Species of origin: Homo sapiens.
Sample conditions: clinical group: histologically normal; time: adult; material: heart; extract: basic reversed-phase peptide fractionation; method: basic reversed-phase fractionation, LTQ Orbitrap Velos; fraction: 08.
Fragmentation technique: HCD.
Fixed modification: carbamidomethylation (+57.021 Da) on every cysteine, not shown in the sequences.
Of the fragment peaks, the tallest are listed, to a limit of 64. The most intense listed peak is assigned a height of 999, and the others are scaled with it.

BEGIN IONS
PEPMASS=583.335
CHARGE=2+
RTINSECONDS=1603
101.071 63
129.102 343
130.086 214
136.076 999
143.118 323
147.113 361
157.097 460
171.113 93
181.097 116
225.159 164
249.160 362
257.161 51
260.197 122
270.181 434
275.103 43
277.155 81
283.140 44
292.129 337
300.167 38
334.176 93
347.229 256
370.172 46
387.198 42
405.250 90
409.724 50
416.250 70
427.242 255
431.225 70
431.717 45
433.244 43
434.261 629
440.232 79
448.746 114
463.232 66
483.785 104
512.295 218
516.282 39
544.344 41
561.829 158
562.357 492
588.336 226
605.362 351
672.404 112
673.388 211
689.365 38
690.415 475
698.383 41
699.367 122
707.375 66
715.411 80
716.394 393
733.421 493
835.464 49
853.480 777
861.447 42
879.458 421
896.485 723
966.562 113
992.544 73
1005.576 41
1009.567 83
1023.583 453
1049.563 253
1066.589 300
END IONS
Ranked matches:
1) (carb)-VGLYQKSSLK 98%
Modifications: carbamylation on the N-terminus
Monoisotopic mass: 1164.6503 Da
Cleavages seen: 9 of 9
Order not shown by the fragments: none
Labelled peaks: 101.071 -> immonium Q | 129.102 -> y1-H2O | 130.086 -> y1-NH3 | 136.076 -> immonium Y | 143.118 -> internal-GL-CO | 147.113 -> y1 | 171.113 -> internal-GL | 249.160 -> internal-LY-CO | 257.161 -> internal-QK | 260.197 -> y2 | 277.155 -> internal-LY | 292.129 -> internal-YQ | 334.176 -> internal-GLY | 347.229 -> y3 | 416.250 -> y4-H2O | 427.242 -> y7^2 | 431.225 -> internal-QKSS | 434.261 -> y4 | 483.785 -> y8^2 | 512.295 -> y9^2 | 544.344 -> y5-H2O | 562.357 -> y5 | 672.404 -> y6-H2O | 673.388 -> y6-NH3 | 690.415 -> y6 | 835.464 -> y7-H2O | 853.480 -> y7 | 966.562 -> y8 | 1005.576 -> y9-H2O | 1023.583 -> y9